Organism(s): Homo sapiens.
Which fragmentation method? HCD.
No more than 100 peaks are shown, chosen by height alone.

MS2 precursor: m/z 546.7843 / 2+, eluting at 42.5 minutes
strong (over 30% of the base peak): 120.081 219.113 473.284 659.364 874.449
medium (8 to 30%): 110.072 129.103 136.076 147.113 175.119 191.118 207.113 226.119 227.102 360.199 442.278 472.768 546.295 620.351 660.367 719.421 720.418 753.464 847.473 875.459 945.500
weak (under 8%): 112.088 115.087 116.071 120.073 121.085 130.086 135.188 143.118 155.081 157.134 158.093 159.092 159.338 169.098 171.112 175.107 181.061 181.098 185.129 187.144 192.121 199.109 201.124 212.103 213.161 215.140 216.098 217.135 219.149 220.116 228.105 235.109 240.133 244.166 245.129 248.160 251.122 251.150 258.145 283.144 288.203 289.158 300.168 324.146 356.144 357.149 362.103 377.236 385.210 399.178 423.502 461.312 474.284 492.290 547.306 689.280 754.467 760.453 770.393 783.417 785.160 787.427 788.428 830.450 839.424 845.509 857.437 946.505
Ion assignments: 175.119 y1 | 360.199 y3 | 473.284 y4 | 659.364 y5 | 787.427 y6 | 874.449 y7 | 945.500 y8 | 219.113 b2 | 158.093 y1-NH3 | 770.393 y6-NH3 | 191.118 a2 | 216.098 int(SQ) | 300.168 int(WL) | 112.088 immonium R-NH3 | 120.081 immonium F | 159.092 immonium W | 121.085 immonium F iso1 | 192.121 a2 iso1 | 220.116 b2 iso1 | 474.284 y4 iso1 | 660.367 y5 iso1 | 788.428 y6 iso1 | 875.459 y7 iso1 | 946.505 y8 iso1
Proposed peptides:
  FASQWLNAR: confident
Modifications: none; Calculated monoisotopic mass: 1091.5512 Da; Share of listed intensity explained: 48%; Taxon: Homo sapiens